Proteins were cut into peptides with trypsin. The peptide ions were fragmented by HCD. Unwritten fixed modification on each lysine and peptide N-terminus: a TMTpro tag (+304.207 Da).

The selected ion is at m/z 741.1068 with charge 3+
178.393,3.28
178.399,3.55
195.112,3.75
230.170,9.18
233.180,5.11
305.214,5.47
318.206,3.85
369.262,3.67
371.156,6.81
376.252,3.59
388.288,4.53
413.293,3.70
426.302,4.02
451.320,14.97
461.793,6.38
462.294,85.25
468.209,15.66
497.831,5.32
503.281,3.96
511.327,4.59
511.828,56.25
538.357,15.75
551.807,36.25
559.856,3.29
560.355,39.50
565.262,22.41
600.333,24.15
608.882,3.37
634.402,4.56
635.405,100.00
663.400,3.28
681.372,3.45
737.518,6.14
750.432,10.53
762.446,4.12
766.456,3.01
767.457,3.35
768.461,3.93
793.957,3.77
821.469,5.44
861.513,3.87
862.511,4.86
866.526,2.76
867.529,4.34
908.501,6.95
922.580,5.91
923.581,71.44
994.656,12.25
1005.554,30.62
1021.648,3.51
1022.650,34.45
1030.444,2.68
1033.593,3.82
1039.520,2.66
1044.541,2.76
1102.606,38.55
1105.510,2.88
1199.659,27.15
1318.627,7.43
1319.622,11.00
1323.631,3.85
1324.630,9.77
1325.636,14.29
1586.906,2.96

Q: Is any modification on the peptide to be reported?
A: The answer is no.

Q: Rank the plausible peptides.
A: KADVPPPSADPSK
Confidence: 0.99

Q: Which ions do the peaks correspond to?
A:
m/z 195.112: internal-PP
m/z 305.214: tag ion
m/z 318.206: y3++
m/z 369.262: b1++
m/z 371.156: internal-PSAD
m/z 451.320: y1
m/z 462.294: b3++
m/z 468.209: internal-PPSAD
m/z 503.281: y7++
m/z 511.828: b4++
m/z 538.357: y2
m/z 551.807: y8++
m/z 560.355: b5++
m/z 565.262: internal-PPPSAD
m/z 600.333: y9++
m/z 608.882: b6++
m/z 635.405: y3
m/z 737.518: b1
m/z 750.432: y4
m/z 793.957: b10++
m/z 821.469: y5
m/z 908.501: y6
m/z 923.581: b3
m/z 994.656: a4
m/z 1005.554: y7
m/z 1022.650: b4
m/z 1102.606: y8
m/z 1199.659: y9
m/z 1586.906: b10